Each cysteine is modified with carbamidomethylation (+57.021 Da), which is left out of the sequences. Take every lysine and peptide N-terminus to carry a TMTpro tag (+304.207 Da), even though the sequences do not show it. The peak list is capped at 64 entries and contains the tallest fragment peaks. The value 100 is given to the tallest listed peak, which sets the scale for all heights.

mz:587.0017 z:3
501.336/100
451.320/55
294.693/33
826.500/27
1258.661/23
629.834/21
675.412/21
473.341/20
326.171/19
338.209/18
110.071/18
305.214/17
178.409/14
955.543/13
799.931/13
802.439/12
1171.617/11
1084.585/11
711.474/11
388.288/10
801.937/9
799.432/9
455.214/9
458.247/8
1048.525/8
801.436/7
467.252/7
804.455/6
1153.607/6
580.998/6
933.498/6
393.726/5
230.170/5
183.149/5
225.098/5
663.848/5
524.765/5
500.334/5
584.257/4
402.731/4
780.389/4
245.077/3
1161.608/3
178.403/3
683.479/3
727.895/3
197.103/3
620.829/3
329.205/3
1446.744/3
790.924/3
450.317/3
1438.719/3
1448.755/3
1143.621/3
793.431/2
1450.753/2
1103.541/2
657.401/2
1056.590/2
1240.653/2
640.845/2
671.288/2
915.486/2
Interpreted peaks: 451.320 y1, 294.693 y2 2+, 675.412 y3, 338.209 y3 2+, 804.455 y4, 402.731 y4 2+, 933.498 y5, 467.252 y5 2+, 1048.525 y6, 524.765 y6 2+, 1161.608 y7, 1258.661 y8, 629.834 y8 2+, 501.336 b2, 711.474 b4, 826.500 b5, 955.543 b6, 1084.585 b7, 1171.617 b8, 657.401 y3-H2O, 329.205 y3-H2O 2+, 393.726 y4-H2O 2+, 915.486 y5-H2O, 458.247 y5-H2O 2+, 1240.653 y8-H2O, 620.829 y8-H2O 2+, 1153.607 b8-H2O, 473.341 a2, 683.479 a4, 1056.590 a7, 1143.621 a8, 580.998 precursor-H2O 3+, 197.103 internal SH-CO, 225.098 internal SH, 245.077 internal DE, 326.171 internal PLD, 455.214 internal PLDE, 584.257 internal PLDEE, 671.288 internal PLDEES, 110.071 imm. H, 305.214 cleaved tag
Proposed peptides:
1. PVPLDEESHK: 99%
Chemical formula: C66[13C]14H129N15[15N]4O24 | Monoisotopic mass: 1757.9809 Da | Precursor mass error: +1.3 ppm | Share of listed intensity explained: 81% | Backbone bonds with an ion: 8 of 9 | Source protein: Pleiotropic regulator 1 (PLRG1, O43660) | Neutral mass: 1757.983 Da

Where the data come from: Taxonomy: Homo sapiens. Peptides were produced with trypsin as the protease. Spectra were recorded on Orbitrap Fusion Lumos using HCD fragmentation.